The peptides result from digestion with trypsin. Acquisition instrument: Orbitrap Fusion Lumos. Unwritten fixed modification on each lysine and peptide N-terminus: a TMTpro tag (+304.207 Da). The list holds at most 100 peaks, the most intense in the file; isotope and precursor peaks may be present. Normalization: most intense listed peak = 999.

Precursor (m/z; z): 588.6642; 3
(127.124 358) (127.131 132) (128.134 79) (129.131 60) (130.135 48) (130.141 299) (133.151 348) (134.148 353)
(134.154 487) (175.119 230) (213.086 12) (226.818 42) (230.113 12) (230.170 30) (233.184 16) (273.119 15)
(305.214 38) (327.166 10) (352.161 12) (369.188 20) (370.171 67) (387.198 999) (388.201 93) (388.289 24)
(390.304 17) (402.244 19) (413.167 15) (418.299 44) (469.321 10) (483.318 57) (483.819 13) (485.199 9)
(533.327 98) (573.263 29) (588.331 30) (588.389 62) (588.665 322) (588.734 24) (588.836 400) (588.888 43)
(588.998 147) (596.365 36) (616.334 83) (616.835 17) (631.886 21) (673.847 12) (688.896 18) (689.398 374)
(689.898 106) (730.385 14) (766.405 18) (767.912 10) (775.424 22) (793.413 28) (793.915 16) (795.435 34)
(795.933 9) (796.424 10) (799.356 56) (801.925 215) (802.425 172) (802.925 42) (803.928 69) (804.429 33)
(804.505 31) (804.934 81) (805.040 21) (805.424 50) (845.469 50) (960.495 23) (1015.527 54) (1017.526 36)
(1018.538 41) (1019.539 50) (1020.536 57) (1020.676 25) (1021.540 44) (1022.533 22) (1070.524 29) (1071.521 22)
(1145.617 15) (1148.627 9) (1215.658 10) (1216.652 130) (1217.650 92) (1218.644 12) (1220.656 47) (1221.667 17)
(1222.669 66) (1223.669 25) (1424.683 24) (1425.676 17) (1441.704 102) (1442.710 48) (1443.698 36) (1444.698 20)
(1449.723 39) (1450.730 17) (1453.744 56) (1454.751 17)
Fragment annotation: 175.119 = y1 +R, 387.198 = y3 +PD, 573.263 = y5 +AD, 799.356 = y7 +PE, 616.334 = y8++ +K, 673.847 = y9++ +D, 418.299 = b1 +I, 533.327 = b2 +D, 483.318 = b3++ +K, 596.365 = b5++ +PE, 631.886 = b6++ +A, 689.398 = b7++ +D, 795.435 = b9++ +PD, 273.119 = y2-NH3, 369.188 = y3-H2O, 370.171 = y3-NH3, 485.199 = y4-NH3, 390.304 = a1, 588.665 = parent+++, 213.086 = internal DP, 413.167 = internal PEAD, 305.214 = intact tag, 127.124 = reporter ion, 127.131 = reporter ion, 128.134 = reporter ion, 129.131 = reporter ion, 130.135 = reporter ion, 130.141 = reporter ion, 133.151 = reporter ion, 134.148 = reporter ion, 134.154 = reporter ion, 388.201 = y3 13C, 483.819 = b3++ 13C, 616.835 = y8++ 13C, 689.898 = b7++ 13C, 795.933 = b9++ 13C
Match: IDKPEADPDR
Chance of being right: 99%
Monoisotopic mass: 1762.9711 Da
Matched intensity: 63%
Bond coverage: 7 of 9
Neutral mass: 1762.971 Da